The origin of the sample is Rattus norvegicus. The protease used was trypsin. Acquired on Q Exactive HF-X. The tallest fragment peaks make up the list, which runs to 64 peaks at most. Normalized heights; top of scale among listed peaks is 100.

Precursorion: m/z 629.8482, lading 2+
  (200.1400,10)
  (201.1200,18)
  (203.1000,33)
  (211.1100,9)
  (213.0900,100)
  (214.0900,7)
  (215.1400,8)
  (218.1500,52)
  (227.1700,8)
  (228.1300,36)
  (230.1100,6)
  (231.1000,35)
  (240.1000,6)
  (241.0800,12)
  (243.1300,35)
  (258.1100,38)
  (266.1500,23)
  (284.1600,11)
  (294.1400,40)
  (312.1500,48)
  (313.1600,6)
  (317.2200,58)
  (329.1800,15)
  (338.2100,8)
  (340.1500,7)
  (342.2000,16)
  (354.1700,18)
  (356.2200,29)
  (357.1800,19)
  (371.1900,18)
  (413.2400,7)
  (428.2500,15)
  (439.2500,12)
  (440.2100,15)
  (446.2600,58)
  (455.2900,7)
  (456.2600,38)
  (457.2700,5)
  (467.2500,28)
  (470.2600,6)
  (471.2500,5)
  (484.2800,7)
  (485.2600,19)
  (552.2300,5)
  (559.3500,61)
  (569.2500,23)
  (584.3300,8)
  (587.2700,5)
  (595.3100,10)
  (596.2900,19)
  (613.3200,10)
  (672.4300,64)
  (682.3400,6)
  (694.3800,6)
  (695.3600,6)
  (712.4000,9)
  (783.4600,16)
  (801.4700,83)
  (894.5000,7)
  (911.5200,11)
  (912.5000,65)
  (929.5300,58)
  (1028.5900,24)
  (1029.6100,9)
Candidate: ETVQELLEVAK 99%
Modified residues: none | Calculated mass: 1257.6816 Da | Precursor error: +0.2 ppm | Intensity explained: 75% | Bond coverage: 8 of 10 | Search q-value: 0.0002 | Protein: Ectonucleoside triphosphate diphosphohydrolase 5 (Entpd5, Q6P6S9) | Taxon: Rattus norvegicus | Peptide ends: one end was not made by the enzyme
Fragment matches:
y2-H2O	200.1400
y2-NH3	201.1200
a2	203.1000
b2-H2O	213.0900
y2	218.1500
b2	231.1000
internal-QE-H2O	240.1000
internal-QE	258.1100
b3-H2O	312.1500
y3	317.2200
internal-TVQ	329.1800
internal-ELL-H2O	338.2100
internal-LEV	342.2000
internal-ELL	356.2200
internal-VQE	357.1800
internal-QEL	371.1900
internal-LEVA	413.2400
y4-H2O	428.2500
b4-H2O	440.2100
y4	446.2600
internal-LLEV	455.2900
y8-H2O++	456.2600
internal-VQEL	470.2600
internal-QELL	484.2800
internal-ELLE	485.2600
y5	559.3500
b5-H2O	569.2500
b5	587.2700
y6	672.4300
b6-H2O	682.3400
y7-H2O	783.4600
y7	801.4700
y8-H2O	911.5200
y8-NH3	912.5000
y8	929.5300
y9	1028.5900